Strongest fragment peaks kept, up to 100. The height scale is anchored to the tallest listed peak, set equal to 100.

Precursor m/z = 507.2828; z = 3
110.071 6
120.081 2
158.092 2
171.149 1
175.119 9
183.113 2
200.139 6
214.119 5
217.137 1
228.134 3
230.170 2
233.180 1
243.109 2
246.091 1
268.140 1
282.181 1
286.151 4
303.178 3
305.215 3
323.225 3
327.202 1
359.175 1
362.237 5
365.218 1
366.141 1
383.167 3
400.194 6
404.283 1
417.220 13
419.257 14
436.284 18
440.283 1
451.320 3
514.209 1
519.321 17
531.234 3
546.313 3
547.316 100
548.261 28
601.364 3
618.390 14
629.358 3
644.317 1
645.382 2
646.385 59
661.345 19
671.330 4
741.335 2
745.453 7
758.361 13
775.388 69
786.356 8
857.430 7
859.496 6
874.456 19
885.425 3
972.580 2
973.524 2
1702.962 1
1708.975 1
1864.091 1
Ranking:
#1 [TMTpro]-GGQVVNLMNQR [0.99]
Formula: C57[13C]7H111N19[15N]2O19S | Precursor error: +0.3 ppm | Explained intensity: 85% | Backbone bonds with an ion: 10 of 10 | Protein match: AP2-associated protein kinase 1 (Aak1, P0C1X8) | Protein positions: 131-141 | Organism: Rattus norvegicus | Precursor neutral mass: 1518.827 Da | Order taken from the database: none
Assignments:
175.12  y1
303.18  y2
417.22  y3
548.26  y4
661.35  y5
775.39  y6
874.46  y7
973.52  y8
362.24  b1
419.26  b2
547.32  b3
646.39  b4
745.45  b5
859.50  b6
972.58  b7
158.09  y1-NH3
286.15  y2-NH3
400.19  y3-NH3
531.23  y4-NH3
644.32  y5-NH3
758.36  y6-NH3
857.43  y7-NH3
629.36  b4-NH3
519.32  a3
618.39  a4
200.14  internal-QV-CO
214.12  internal-VN
228.13  internal-QV
243.11  internal-NQ
246.09  internal-MN
327.20  internal-QVV
359.18  internal-NLM
305.22  whole tag

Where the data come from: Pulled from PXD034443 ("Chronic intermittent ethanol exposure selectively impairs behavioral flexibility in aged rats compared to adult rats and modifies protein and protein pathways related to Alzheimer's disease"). Organism: Rattus norvegicus. The sample was digested using trypsin. Analysis was carried out on Q Exactive HF.